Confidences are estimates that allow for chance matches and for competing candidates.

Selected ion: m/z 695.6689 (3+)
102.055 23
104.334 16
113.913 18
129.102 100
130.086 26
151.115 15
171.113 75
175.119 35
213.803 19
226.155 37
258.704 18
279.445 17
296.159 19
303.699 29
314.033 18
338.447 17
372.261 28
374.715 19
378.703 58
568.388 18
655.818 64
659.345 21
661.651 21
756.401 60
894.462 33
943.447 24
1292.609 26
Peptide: no confident match

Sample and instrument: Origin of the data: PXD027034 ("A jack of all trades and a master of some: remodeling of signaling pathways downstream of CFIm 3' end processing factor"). Species sampled: Homo sapiens. Experimental condition: material: cultured cells (cell line). Instrument = Q Exactive HF.